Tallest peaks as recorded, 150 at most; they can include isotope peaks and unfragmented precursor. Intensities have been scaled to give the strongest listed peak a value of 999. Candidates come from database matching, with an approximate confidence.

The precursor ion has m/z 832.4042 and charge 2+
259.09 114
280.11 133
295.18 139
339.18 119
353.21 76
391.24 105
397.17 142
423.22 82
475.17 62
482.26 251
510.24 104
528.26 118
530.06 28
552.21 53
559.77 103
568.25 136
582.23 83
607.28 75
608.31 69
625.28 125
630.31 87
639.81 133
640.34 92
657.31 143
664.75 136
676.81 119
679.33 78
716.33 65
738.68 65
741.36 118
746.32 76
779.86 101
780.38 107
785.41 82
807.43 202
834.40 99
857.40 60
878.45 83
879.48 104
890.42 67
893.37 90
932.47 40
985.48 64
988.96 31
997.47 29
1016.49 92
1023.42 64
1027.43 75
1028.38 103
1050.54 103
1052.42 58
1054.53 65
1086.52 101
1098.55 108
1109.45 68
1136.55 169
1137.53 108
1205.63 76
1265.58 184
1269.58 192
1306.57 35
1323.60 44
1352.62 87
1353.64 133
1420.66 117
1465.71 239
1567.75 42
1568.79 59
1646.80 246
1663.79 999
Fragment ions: 391.24 [y3+ +FPK] | 679.33 [y5+ +QC[+57.0215]] | 807.43 [y6+ +K] | 878.45 [y7+ +A] | 1136.55 [y9+ +EE] | 1265.58 [y10+ +E] | 1352.62 [y11+ +S] | 676.81 [y11++] | 1465.71 [y12+ +L] | 528.26 [b5+] | 657.31 [b6+ +E] | 857.40 [b8+ +EA] | 985.48 [b9+ +K] | 1420.66 [b12+ +QC[+57.0215]F] | 559.77 [y9-H2O++] | 475.17 [int SEEE]
Proposed peptides:
  PTLSEEEAKQC[+57.0215]FPK | 0.99
Mods: carbamidomethylation on C11
Calculated mass: 1662.7923 Da
Matched intensity: 24%
Protein match: Peroxiredoxin-6 (Prdx6, O08709)
Location: 191-204
Protein's organism: Mus musculus
Termini: one end was not made by the enzyme
Order not fixed by the main ion series: P1-T2, Q10-C11, P13-K14

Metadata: Sample species: Mus musculus. The digest was prepared with trypsin. Instrument used: timsTOF Pro. Where isotope peaks gave a fragment's charge, it was converted to its singly charged m/z.